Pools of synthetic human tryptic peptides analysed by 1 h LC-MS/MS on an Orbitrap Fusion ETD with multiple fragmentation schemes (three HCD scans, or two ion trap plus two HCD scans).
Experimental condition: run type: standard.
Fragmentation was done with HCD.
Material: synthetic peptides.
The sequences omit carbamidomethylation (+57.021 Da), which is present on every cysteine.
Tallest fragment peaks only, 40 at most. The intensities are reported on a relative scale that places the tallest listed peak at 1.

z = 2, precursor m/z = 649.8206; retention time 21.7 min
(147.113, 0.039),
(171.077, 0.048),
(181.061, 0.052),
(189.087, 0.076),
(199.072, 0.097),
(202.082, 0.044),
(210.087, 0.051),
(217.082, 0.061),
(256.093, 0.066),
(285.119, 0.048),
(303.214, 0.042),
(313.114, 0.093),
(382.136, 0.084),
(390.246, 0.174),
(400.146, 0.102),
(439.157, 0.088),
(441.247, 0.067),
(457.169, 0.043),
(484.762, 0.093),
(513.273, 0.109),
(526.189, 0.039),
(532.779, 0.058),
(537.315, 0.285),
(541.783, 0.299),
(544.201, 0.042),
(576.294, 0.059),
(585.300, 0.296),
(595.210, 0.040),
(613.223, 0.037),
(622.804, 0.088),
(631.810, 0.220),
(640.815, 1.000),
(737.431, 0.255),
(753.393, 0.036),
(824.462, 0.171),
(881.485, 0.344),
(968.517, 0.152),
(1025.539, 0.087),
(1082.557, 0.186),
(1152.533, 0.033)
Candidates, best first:
* ESGGSGSSLFSRK (near certain, 99%)
Calculated mass: 1297.6262 Da
Mass error: +0.3 ppm
Explained intensity: 84%
Bond coverage: 11 of 12
Measured neutral mass: 1297.627 Da
Interpreted peaks: 147.113 is y1; 189.087 is a2; 199.072 is b2-H2O; 202.082 is internal SGG; 217.082 is b2; 256.093 is b3-H2O; 303.214 is y2; 313.114 is b4-H2O; 390.246 is y3; 400.146 is b5-H2O; 441.247 is y8²⁺; 457.169 is b6-H2O; 484.762 is y9²⁺; 513.273 is y10²⁺; 532.779 is y11-H2O²⁺; 537.315 is y4; 541.783 is y11²⁺; 544.201 is b7-H2O; 576.294 is y12-H2O²⁺; 585.300 is y12²⁺; 640.815 is precursor-H2O²⁺; 737.431 is y6; 824.462 is y7; 881.485 is y8; 968.517 is y9; 1025.539 is y10; 1082.557 is y11; 1152.533 is b12